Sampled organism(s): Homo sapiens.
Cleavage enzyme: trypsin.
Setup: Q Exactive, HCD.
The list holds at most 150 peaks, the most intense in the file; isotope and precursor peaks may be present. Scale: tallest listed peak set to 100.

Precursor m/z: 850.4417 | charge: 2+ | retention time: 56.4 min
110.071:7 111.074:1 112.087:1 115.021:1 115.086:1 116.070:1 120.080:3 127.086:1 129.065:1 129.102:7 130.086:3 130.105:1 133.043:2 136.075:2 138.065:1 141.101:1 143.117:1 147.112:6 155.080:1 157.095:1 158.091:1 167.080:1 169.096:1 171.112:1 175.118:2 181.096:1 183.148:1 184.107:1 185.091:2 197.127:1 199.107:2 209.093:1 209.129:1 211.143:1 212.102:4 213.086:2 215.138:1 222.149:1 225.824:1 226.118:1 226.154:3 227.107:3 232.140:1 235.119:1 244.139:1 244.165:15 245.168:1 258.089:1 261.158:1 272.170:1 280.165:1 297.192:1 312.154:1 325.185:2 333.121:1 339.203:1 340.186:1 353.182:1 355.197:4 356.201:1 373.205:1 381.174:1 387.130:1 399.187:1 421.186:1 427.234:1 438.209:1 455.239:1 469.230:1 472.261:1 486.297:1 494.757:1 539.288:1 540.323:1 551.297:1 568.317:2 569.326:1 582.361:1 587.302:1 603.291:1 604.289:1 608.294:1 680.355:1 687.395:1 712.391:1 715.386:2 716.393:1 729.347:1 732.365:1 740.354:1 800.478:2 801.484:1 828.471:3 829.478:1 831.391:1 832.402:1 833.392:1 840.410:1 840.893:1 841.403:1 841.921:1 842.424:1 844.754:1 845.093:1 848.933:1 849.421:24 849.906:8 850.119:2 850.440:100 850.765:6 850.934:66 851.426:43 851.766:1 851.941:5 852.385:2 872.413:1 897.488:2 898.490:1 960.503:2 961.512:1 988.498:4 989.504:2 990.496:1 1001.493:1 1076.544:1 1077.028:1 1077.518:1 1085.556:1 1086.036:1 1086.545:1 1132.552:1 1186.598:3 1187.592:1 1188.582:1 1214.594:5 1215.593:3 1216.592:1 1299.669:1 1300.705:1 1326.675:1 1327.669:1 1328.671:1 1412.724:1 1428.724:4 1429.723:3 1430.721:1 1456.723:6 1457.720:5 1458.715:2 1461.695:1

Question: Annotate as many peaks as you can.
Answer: y1 +K (147.112), y2 +P (244.165), y3 +E (373.205), y4 +I (486.297), y6 +PE (712.391), y7 +C[Carbamidomethyl] (872.413), y9 +FL (1132.552), y11(2+) +NI (680.355), b2 +SR (244.139), b4 +PN (455.239), b5 +I (568.317), b6 +F (715.386), b7 +L (828.471), b8 +C[Carbamidomethyl] (988.498), b8(2+) (494.757), b9 +P (1085.556), b10 +E (1214.594), b11 +I (1327.669), b12 +E (1456.723), y1-18 (129.102), y1-17 (130.086), y2-18 (226.154), y3-18 (355.197), b4-17 (438.209), b5-17 (551.297), a5 (540.323), a6 (687.395), a7 (800.478), a8 (960.503), a10 (1186.598), a12 (1428.724), parent-17(2+) (841.921), parent(2+) (850.440), int(PNI) (325.185), int(PEI) (340.186), int(C[Carbamidomethyl]PE) (387.130), int(FLC[Carbamidomethyl]) (421.186), int(PEIE) (469.230), immonium R-17 (112.087), immonium F (120.080), immonium C(cam) (133.043), y1-18+i (130.105), y2+i (245.168), y3-18+i (356.201), b6+i (716.393), a7+i (801.484), b7+i (829.478), parent-17(2+)+i (842.424), parent(2+)+i (850.934), a8+i (961.512), b8+i (989.504), a10+i (1187.592), b10+i (1215.593), b10+2i (1216.592), b11+i (1328.671), a12+i (1429.723), a12+2i (1430.721), b12+i (1457.720), b12+2i (1458.715)

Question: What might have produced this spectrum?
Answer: SRPNIFLC[Carbamidomethyl]PEIEPK
Estimated probability: 99%

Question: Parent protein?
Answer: SWI/SNF complex subunit SMARCC2 (SMARCC2, Q8TAQ2), residues 138 to 151.

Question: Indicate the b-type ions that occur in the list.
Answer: b2, b4, b5, b6, b7, b8, b9, b10, b11 and b12.